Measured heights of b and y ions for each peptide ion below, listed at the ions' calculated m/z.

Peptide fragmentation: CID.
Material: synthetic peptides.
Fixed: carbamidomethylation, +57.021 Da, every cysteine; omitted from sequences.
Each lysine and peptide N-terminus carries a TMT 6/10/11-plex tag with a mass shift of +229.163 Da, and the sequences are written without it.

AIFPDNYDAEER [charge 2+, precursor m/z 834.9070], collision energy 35
301.207 55 b1
304.162 45 y2
414.291 83 b2
433.204 4 y3
504.241 100 y4
506.204 10 y8++
554.731 4 y9++
561.360 99 b3
619.268 6 y5
658.413 4 b4
684.807 11 y11++
773.440 98 b5
782.332 10 y6
887.482 5 b6
896.374 94 y7
1011.401 5 y8
1050.546 5 b7
1108.454 45 y9
1165.573 37 b8
1236.610 4 b9
1255.523 26 y10
1365.652 10 b10
1368.607 13 y11
1494.695 9 b11

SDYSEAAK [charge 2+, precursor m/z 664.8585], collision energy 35
317.202 13 b1
376.276 37 y1
432.229 100 b2
447.313 17 y2
506.761 3 y7++
518.350 43 y3
595.292 18 b3
647.393 79 y4
682.325 13 b4
734.425 24 y5
811.367 46 b5
882.404 20 b6
897.488 86 y6
953.441 16 b7
1012.515 13 y7

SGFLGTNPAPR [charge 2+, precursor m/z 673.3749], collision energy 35
272.172 14 y2
317.202 20 b1
343.209 2 y3
356.690 2 y7++
374.224 18 b2
440.262 51 y4
515.277 2 y10++
521.292 58 b3
554.305 15 y5
634.376 53 b4
655.352 24 y6
691.398 17 b5
712.374 54 y7
792.445 22 b6
825.458 45 y8
906.488 100 b7
972.526 13 y9
1003.541 7 b8
1029.548 42 y10
1074.578 69 b9
1171.631 8 b10

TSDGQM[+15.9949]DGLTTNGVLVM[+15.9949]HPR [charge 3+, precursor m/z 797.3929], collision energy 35
272.172 42 y2
331.218 17 b1
384.713 8 y6++
462.758 33 y8++
519.779 33 y9++
533.277 58 b3
556.266 42 y4
570.303 33 y10++
590.298 17 b4
620.827 25 y11++
655.334 58 y5
677.369 17 y12++
705.880 33 y13++
718.357 25 b5
768.419 100 y6
836.911 17 y15++
865.392 8 b6
867.487 33 y7
924.508 33 y8
929.451 25 y17++
980.419 33 b7
986.964 8 y18++
1037.441 33 b8
1038.551 25 y9
1060.004 50 b18++
1108.530 33 b19++
1139.599 17 y10
1150.525 42 b9
1240.647 17 y11
1251.572 25 b10
1353.731 8 y12

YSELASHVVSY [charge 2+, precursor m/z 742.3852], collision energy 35
269.113 1 y2
509.264 44 b7++
558.798 100 b8++
604.309 2 y5
608.332 66 b9++
609.308 38 b3
651.848 38 b10++
691.341 4 y6
722.392 2 b4
793.429 7 b5
875.462 1 y8
880.461 13 b6
1017.520 4 b7
1116.589 2 b8
1215.657 1 b9

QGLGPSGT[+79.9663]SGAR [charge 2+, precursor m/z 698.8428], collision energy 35
246.156 3 y2
303.178 9 y3
314.626 3 y6++
358.229 20 b1
390.210 79 y4
415.250 9 b2
435.179 2 y9++
491.721 4 y10++
520.232 3 y11++
528.334 43 b3
571.224 6 y5
585.356 20 b4
628.245 100 y6
682.409 23 b5
715.277 4 y7
769.441 7 b6
812.330 17 y8
826.462 6 b7
869.351 17 y9
982.435 4 y10
1007.476 2 b8
1039.457 13 y11
1094.508 3 b9
1151.530 6 b10
1222.567 16 b11

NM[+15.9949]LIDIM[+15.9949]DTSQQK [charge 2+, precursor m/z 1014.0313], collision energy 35
717.417 33 b4
768.911 50 y11++
820.473 100 y5
832.444 83 b5
935.500 17 y6
945.528 33 b6
1082.535 17 y7
1195.619 67 y8
1207.590 50 b8
1310.646 33 y9

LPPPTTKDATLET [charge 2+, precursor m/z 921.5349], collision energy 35
343.254 15 b1
440.307 2 b2
653.359 5 y10++
654.900 9 b8++
690.419 8 b9++
701.885 11 y11++
740.942 9 b10++
750.411 100 y12++
797.484 6 b11++
862.006 25 b12++
1107.609 1 y8
1305.710 6 y10
1402.763 4 y11
1499.815 38 y12

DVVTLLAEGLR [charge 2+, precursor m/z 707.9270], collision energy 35
273.156 8 y5++
288.203 1 y2
329.698 2 y6++
345.197 100 b1
444.266 36 b2
474.267 5 y4
543.334 37 b3
545.304 13 y5
644.382 23 b4
658.388 18 y6
757.466 44 b5
771.472 15 y7
870.550 49 b6
872.520 46 y8
941.587 31 b7
971.588 48 y9
1070.630 86 b8
1127.651 16 b9
1240.735 8 b10

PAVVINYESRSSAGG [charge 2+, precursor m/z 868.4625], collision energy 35
327.223 2 b1
378.162 1 y5
398.260 55 b2
497.328 96 b3
534.263 5 y6
596.397 83 b4
620.302 2 y12++
621.295 100 y7
669.836 1 y13++
679.885 41 b10++
709.481 61 b5
723.401 21 b11++
750.338 14 y8
766.917 47 b12++
802.436 46 b13++
823.524 44 b6
830.946 33 b14++
913.401 21 y9
986.587 26 b7
1027.444 60 y10
1115.630 69 b8
1140.528 86 y11
1202.662 7 b9
1239.596 89 y12
1338.665 30 y13
1358.763 3 b10
1409.702 13 y14
1445.795 2 b11
1532.827 1 b12

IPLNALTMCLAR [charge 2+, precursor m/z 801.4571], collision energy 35
343.254 23 b1
376.183 1 y6++
468.244 2 y8++
553.391 2 b3
630.334 2 y11++
650.311 2 y5
667.434 3 b4
738.471 3 b5
751.359 4 y6
851.555 3 b6
864.443 4 y7
935.480 3 y8
952.603 2 b7
1049.523 6 y9
1162.607 2 y10
1243.674 2 b9
1259.660 100 y11
1427.795 2 b11

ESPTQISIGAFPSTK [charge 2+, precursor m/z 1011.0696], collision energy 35
359.213 10 b1
376.276 10 y1
446.245 15 b2
477.323 8 y2
564.355 4 y3
625.371 1 y10++
644.345 7 b4
661.408 100 y4
772.404 41 b5
808.477 37 y5
879.514 11 y6
885.488 39 b6
936.535 68 y7
972.520 28 b7
1049.619 15 y8
1085.604 23 b8
1136.651 55 y9
1142.625 16 b9
1213.663 34 b10
1249.735 16 y10
1360.731 45 b11
1377.794 3 y11
1478.842 1 y12
1544.816 2 b13
1575.894 12 y13
1645.864 3 b14
1662.926 6 y14